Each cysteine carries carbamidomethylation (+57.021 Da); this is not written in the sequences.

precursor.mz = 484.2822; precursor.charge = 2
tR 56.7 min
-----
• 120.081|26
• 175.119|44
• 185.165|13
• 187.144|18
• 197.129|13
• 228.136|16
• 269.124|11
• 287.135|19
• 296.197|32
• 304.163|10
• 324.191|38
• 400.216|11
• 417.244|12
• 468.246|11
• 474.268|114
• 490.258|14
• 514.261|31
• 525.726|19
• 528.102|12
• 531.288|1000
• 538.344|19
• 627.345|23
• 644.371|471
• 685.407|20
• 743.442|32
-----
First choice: [Gln->pyro-Glu]-QLVIGGLER
Estimated probability: 99%
Close rivals: none in contention
Modifications: cyclisation to pyroglutamate on the N-terminus
Molecular formula: C43H74N12O13
Matched intensity: 92%
Cleavages seen: 7 of 8
Observed mass: 966.550 Da
Peaks accounted for:
ion	m/z
y1+	175.119
y2+	304.163
y3+	417.244
y4+	474.268
y5+	531.288
y6+	644.371
y7+	743.442
b3+	324.191
y2-NH3+	287.135
y3-NH3+	400.216
y5-NH3+	514.261
y6-NH3+	627.345
a2+	197.129
a3+	296.197
int(IGG)	228.136

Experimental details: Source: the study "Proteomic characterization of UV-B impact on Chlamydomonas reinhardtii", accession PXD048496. The origin of the sample is Chlamydomonas reinhardtii. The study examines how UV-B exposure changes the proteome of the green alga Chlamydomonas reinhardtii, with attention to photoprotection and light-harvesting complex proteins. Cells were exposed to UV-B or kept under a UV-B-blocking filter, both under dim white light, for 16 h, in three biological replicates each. Recorded for this sample: material: cells, membrane-enriched pellet; treatment: UV-B; time: 16 h; medium: High Salt Medium. Enzyme used for proteolysis: trypsin. Note that the instrument was Q Exactive HF.